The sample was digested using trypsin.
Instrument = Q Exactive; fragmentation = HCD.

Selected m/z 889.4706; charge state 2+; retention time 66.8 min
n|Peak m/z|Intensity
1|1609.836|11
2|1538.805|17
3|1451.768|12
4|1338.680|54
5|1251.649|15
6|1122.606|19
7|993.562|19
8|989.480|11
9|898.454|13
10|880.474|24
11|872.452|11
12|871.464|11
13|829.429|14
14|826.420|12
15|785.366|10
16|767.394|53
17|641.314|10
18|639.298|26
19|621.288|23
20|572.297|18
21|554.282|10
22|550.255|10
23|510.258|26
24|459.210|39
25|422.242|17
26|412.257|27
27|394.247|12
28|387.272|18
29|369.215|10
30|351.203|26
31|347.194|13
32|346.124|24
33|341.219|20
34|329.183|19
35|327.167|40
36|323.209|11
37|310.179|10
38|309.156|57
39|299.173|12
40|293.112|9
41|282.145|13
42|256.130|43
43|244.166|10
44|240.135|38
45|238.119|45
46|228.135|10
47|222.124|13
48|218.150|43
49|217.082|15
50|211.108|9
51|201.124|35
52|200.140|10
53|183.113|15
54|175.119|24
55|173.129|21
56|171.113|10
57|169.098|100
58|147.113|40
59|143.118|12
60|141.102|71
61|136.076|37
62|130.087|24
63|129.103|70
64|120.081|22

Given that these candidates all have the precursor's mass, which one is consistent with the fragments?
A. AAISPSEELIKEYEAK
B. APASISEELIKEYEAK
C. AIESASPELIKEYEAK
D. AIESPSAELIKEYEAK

B = APASISEELIKEYEAK. Matching b and y ions: 13 for A, 19 for B, 11 for C and 11 for D.

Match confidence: highly likely
Annotated peaks: y1 (147.11), y2 (218.15), y3 (347.19), y4 (510.26), y5 (639.30), y6 (767.39), y7 (880.47), y8 (993.56), y9 (1122.61), y10 (1251.65), y11 (1338.68), y12 (1451.77), y13 (1538.81), y14 (1609.84), b2 (169.10), b3 (240.14), b4 (327.17), b8 (785.37), b9 (898.45), y1-H2O (129.10), y1-NH3 (130.09), y2-H2O (200.14), y2-NH3 (201.12), y3-H2O (329.18), y5-H2O (621.29), b3-H2O (222.12), b4-H2O (309.16), b5-H2O (422.24), a2 (141.10), a4 (299.17), int. SE (217.08), int. PAS-H2O (238.12), int. PAS (256.13), int. EY (293.11), int. SEE (346.12), int. PASI (369.22), int. ISEE (459.21), int. KEYE (550.26), imm Y (136.08)